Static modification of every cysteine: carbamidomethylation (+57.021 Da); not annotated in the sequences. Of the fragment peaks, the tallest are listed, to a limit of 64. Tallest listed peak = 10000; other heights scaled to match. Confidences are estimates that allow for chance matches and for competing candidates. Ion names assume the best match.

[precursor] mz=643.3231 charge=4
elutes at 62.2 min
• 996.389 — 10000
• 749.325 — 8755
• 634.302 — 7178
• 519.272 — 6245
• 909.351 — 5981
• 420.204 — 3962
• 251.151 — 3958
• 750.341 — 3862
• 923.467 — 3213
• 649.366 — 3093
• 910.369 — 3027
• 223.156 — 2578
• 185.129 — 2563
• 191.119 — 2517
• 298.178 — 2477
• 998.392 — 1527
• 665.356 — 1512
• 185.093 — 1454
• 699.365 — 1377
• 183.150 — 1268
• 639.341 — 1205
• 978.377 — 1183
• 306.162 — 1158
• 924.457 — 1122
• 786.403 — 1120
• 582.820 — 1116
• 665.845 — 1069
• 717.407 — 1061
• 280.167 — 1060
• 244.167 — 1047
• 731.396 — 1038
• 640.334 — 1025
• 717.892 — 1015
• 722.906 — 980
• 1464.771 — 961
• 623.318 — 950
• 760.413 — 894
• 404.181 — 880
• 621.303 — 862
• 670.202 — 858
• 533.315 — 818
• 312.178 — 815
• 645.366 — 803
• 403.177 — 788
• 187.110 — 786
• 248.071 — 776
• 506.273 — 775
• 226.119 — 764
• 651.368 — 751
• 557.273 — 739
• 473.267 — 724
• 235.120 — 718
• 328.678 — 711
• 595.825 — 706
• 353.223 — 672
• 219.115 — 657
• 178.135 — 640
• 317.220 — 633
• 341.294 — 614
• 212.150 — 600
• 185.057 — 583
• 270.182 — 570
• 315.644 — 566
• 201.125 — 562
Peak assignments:
PS internal 185.093
SL internal 201.125
SC internal 248.071
LPS-18 internal 280.167
LPS internal 298.178
y2 306.162
b3-18 353.223
y3-17 403.177
y3 420.204
y4 519.272
b9^2 582.820
y5 634.302
b5 639.341
b11-18^2 665.845
b12-17^2 722.906
b12^2 731.396
y6 749.325
b6 786.403
y7 909.351
b7 923.467
y8-18 978.377
y8 996.389
Rank 1: KLEMHFHKLPSLLSCDDVNMR (confidence 99%)
PTMs: only the fixed ones | Monoisotopic mass: 2569.2604 Da | Order not shown by the fragments: K1-H5, K8-L9, P10-L12, M20-R21

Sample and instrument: The material is from Homo sapiens. The sample: material: cultured colon cancer cells; method: Q Exactive LC-MS/MS. Peptides were produced with trypsin as the protease. The fragments were produced by HCD.